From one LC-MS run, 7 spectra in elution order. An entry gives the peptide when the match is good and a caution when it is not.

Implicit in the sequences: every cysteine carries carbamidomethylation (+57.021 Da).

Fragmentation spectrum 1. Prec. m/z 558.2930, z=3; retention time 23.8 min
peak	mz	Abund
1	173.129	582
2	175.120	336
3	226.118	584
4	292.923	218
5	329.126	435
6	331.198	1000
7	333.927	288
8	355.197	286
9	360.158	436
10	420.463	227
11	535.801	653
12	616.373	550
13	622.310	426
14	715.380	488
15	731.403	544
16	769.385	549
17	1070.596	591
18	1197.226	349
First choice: DKPFDPNKDSIIQR (strong, 90%)
Theoretical neutral mass: 1671.8580 Da; Residues the ladder does not order: D1-K2, P3-D5, P6-K8, S10-Q13
Ion assignments: 175.120 y1 +R; 616.373 y5; 731.403 y6 +D; 1070.596 y9 +PNK; 535.801 y9++; 715.380 y12++ +PFD; 226.118 b2-H2O; 360.158 internal-PFD

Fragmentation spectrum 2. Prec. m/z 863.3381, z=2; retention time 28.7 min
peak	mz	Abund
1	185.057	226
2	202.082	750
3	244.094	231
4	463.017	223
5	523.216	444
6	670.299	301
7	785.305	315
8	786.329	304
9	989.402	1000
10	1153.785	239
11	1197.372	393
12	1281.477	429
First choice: SNENYEGFDFCSEK (strong, 90%)
Theoretical neutral mass: 1724.6624 Da; Residues the ladder does not order: S1-N2, E3-E6, G7-F8, D9-F10, C11-K14
Ion assignments: 523.216 y4; 785.305 y6 +DF; 989.402 y8 +GF; 202.082 b2 +SN; 185.057 b2-NH3; 244.094 internal-NE

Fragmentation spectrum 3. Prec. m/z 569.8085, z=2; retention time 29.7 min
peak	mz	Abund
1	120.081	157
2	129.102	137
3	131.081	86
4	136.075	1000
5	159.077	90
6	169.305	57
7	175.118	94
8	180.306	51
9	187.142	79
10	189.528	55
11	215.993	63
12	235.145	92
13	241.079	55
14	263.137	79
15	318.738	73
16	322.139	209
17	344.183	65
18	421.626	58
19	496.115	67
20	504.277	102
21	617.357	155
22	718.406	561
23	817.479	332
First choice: TGYVTIEISR (very strong, 99%)
Theoretical neutral mass: 1137.6030 Da; Residues the ladder does not order: T1-G2, E7-S9
Ion assignments: 175.118 y1 +R; 504.277 y4 +EIS; 617.357 y5 +I; 718.406 y6 +T; 817.479 y7 +V; 159.077 b2 +TG; 322.139 b3 +Y; 131.081 a2; 235.145 internal-YV-CO; 263.137 internal-YV; 344.183 internal-TIE; 136.075 Imm-Y

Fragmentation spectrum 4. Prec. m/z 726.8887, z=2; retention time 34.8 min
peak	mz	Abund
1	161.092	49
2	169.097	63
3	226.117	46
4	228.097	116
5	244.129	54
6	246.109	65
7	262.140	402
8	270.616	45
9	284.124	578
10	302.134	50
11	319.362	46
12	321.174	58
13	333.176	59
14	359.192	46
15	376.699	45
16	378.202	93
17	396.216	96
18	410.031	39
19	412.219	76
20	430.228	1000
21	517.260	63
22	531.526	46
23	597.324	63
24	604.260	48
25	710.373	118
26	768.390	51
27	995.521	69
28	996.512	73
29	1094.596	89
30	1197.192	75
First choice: STGLVNLNGYLSSK (strong, 90%)
Theoretical neutral mass: 1451.7620 Da; Residues the ladder does not order: S1-G3, N6-L7, N8-G9, Y10-L11, S12-K14
Ion assignments: 321.174 y3 +SSK; 597.324 y5 +YL; 768.390 y7 +NG; 995.521 y9 +NL; 246.109 b3 +STG; 359.192 b4 +L; 228.097 b3-H2O; 161.092 a2

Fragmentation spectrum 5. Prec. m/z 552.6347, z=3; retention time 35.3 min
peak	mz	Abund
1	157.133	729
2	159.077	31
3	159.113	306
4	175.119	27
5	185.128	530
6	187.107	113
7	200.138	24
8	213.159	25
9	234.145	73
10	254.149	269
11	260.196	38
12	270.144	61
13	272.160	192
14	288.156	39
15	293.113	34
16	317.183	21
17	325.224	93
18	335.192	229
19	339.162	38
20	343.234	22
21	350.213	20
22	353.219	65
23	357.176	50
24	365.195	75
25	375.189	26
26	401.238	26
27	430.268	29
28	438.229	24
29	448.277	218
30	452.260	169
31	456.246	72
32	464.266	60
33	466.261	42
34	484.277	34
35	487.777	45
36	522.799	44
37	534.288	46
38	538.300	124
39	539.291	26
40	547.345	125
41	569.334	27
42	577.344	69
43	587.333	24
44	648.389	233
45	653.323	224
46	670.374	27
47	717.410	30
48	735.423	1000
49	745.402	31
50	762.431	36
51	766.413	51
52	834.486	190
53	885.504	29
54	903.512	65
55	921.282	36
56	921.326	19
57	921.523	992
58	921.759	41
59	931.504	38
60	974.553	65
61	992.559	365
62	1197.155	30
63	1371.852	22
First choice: NIHVIANQLDSYLR (moderate, 75%); else NLHVIANQLDSYLR (very weak, 10%)
Ion assignments (best match): 175.119 y1 +R; 538.300 y4 +SYL; 653.323 y5 +D; 766.413 y6 +L; 365.195 b3 +NIH; 464.266 b4 +V; 577.344 b5 +I; 648.389 b6 +A; 762.431 b7 +N; 375.189 y6-NH3++; 745.402 b7-NH3; 200.138 a2

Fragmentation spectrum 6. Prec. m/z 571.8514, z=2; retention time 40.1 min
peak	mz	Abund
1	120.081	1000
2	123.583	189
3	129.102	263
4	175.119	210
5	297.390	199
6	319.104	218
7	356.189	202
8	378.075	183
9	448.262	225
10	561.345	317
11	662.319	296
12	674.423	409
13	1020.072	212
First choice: LNQILIGMLK (strong, 90%)
Theoretical neutral mass: 1141.6893 Da; Residues the ladder does not order: L1-Q3, G7-K10
Ion assignments: 448.262 y4; 561.345 y5 +I; 674.423 y6 +L; 356.189 b3 +LNQ; 129.102 y1-H2O

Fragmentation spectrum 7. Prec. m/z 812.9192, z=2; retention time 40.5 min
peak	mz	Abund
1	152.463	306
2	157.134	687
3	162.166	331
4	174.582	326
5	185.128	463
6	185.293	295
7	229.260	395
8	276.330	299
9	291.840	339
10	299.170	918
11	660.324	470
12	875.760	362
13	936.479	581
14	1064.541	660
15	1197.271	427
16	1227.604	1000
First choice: AINVYQYILEEGGR (strong, 90%)
Theoretical neutral mass: 1623.8257 Da; Residues the ladder does not order: A1-I2, Y7-I8, L9-R14
Ion assignments: 660.324 y6; 936.479 y8 +YI; 1064.541 y9 +Q; 1227.604 y10 +Y; 185.128 b2 +AI; 299.170 b3 +N; 157.134 a2

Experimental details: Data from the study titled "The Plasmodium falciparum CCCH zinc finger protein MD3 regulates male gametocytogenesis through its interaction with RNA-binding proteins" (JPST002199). BioID proximity labelling in gametocytes, streptavidin enrichment of biotinylated proteins, then LC-MS/MS proteomics. The sample: organism: Plasmodium falciparum. enzyme=trypsin. Acquired with HCD fragmentation.